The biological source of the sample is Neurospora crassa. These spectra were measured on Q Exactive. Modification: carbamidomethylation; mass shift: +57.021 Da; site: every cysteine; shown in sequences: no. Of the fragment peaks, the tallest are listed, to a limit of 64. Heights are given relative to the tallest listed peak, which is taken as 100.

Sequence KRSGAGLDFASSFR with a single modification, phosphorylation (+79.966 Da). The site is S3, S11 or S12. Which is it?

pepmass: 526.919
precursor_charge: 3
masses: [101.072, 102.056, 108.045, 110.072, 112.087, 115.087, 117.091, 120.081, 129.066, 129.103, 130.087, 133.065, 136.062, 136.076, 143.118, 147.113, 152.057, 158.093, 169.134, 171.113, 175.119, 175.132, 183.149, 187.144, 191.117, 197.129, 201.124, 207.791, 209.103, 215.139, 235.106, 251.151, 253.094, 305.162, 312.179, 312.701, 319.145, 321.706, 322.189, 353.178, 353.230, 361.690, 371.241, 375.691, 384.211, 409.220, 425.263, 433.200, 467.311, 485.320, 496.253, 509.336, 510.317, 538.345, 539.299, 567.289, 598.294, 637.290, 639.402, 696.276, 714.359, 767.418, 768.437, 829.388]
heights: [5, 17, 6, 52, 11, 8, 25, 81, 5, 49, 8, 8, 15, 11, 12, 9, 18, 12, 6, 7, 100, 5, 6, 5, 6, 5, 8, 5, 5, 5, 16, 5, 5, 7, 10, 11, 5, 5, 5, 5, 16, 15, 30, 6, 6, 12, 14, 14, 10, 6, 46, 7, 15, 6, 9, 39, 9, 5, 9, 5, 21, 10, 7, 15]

Evidence: y4 at 496.253, y5 at 567.289 and y6 at 714.359. Fits S3. Does not fit S11. Localization to S3 is in line with y4 at 496.253, y5 at 567.289 and y6 at 714.359; localization to S12 is not. The answer is S3, corresponding to KRS(ph)GAGLDFASSFR.

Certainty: secure, 99%
Labelled peaks: y1 175.119, Imm-F 120.081, y4 496.253, y5 567.289, y6 714.359, internal SF 235.106, y7 829.388, b8 2+ 433.200, y3 409.220, internal GL-CO 143.118, y1-NH3 158.093, Imm-R-NH3 112.087, b8-H3PO4 767.418, y2-NH3 305.162, internal GL 171.113, b8-H3PO4 2+ 384.211, b7 2+ 375.691, b6 2+ 319.145, internal GA-CO 101.072, internal GA 129.066, y2 322.189